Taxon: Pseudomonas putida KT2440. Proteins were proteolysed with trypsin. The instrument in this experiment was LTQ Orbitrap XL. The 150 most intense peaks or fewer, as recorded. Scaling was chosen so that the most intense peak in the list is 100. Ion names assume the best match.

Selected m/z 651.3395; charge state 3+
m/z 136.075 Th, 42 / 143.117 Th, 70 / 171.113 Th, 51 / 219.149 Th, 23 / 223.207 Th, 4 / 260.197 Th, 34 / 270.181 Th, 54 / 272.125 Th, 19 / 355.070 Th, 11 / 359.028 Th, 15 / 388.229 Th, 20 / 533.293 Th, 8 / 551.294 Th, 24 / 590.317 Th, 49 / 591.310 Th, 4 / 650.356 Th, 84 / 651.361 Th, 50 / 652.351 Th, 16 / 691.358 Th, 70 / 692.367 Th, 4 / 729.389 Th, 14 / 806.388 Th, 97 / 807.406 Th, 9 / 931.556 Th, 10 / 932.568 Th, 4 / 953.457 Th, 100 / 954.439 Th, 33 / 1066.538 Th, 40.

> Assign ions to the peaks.
260.197: y2 +LK, 533.293: y5 +SAD, 590.317: y6 +G, 691.358: y7 +T, 806.388: y8 +D, 953.457: y9 +F, 1066.538: y10 +L, 171.113: b2 +GL, 270.181: b3 +V, 143.117: a2, 272.125: int GDV, 692.367: y7 iso1

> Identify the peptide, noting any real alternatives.
GLVMTLGDVLFDTGSADLK
Conf.: 0.99

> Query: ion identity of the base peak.
Assignment for m/z 953.457: y9, i.e. the last 9 residues (FDTGSADLK), charge 1+.

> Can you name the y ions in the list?
y2, y5, y6, y7, y8, y9 and y10.